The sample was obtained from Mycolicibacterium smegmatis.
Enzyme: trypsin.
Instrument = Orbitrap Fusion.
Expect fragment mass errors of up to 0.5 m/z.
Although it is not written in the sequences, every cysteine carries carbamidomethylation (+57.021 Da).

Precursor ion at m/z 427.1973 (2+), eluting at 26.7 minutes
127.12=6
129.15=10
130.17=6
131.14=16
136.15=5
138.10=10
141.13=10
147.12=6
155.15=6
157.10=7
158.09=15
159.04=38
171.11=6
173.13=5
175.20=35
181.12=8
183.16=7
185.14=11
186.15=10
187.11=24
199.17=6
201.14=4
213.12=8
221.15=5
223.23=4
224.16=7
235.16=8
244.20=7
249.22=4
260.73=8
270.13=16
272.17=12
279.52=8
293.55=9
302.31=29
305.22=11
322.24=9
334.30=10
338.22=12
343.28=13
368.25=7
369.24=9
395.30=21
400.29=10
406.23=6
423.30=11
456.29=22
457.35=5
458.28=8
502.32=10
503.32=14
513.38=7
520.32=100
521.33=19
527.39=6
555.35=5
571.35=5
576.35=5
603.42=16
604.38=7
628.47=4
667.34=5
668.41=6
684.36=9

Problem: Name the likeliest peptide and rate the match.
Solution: DAM[Oxidation]PTFR
Probability: 0.99

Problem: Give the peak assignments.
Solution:
m/z 175.20: y1
m/z 322.24: y2
m/z 423.30: y3
m/z 520.32: y4
m/z 260.73: y4^2
m/z 667.34: y5
m/z 187.11: b2
m/z 305.22: y2-17
m/z 406.23: y3-17
m/z 502.32: y4-18
m/z 503.32: y4-17
m/z 159.04: a2
m/z 334.30: b3 or y5^2
m/z 521.33: y4 13C

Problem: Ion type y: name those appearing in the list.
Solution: y1, y2, y3, y4 and y5.

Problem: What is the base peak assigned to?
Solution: What appears at m/z 520.32 is y4, namely the last 4 residues (PTFR), charge 1+.

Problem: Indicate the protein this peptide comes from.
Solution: Ferredoxin-dependent glutamate synthase 1 (MSMEG_6459, A0R684), residues 150 to 156; number of other genes with the same peptide: 1.

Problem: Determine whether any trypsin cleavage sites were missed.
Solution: There are none.